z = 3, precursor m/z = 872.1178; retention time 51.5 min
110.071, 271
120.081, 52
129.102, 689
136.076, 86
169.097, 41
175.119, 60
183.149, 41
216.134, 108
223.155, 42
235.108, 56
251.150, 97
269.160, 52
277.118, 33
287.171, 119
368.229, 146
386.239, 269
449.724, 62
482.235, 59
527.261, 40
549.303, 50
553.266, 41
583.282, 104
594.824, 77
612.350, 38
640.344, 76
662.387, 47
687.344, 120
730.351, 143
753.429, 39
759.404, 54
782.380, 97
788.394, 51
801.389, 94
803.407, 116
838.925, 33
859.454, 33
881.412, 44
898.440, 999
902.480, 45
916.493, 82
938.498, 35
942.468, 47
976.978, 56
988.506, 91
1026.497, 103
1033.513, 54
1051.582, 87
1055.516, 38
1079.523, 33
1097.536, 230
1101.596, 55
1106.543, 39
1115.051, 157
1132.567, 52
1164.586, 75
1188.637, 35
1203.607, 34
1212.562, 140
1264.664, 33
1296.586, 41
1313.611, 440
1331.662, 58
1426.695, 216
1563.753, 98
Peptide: ASKVYLFELHITDAQPAFTGSYR
Probability correct: 0.99
Chemical formula: C121H180N30O35; Calculated mass: 2613.3227 Da; Precursor mass error: +3.4 ppm; Matched intensity: 74%; Bonds covered: 17 of 22; From protein: Myosin-binding protein C, cardiac-type (MYBPC3, Q14896); Species: Homo sapiens; Neutral mass: 2613.332 Da
Ions assigned: 175.119 (y1), 482.235 (y4), 583.282 (y5), 730.351 (y6), 801.389 (y7), 898.440 (y8), 449.724 (y8^2+), 1026.497 (y9), 1097.536 (y10), 1212.562 (y11), 1313.611 (y12), 1426.695 (y13), 1563.753 (y14), 782.380 (y14^2+), 838.925 (y15^2+), 976.978 (y17^2+), 1033.513 (y18^2+), 1115.051 (y19^2+), 1164.586 (y20^2+), 287.171 (b3), 386.239 (b4), 549.303 (b5), 662.387 (b6), 938.498 (b8), 1051.582 (b9), 1188.637 (b10), 594.824 (b10^2+), 759.404 (b13^2+), 881.412 (y8-NH3), 1079.523 (y10-H2O), 1296.586 (y12-NH3), 1106.543 (y19-NH3^2+), 269.160 (b3-H2O), 368.229 (b4-H2O), 169.097 (int. PA), 216.134 (int. SK), 223.155 (int. LH-CO), 251.150 (int. LH), 277.118 (int. FE), 527.261 (int. FELH), 553.266 (int. YLFE), 110.071 (H immonium), 120.081 (F immonium), 136.076 (Y immonium)

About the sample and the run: This sample is of Homo sapiens origin. Recorded for this sample: material: right atrium biopsy; clinical group: mitral valve regurgitation; fraction: 5. Peptides were produced with trypsin as the protease. These are HCD spectra acquired on Q Exactive.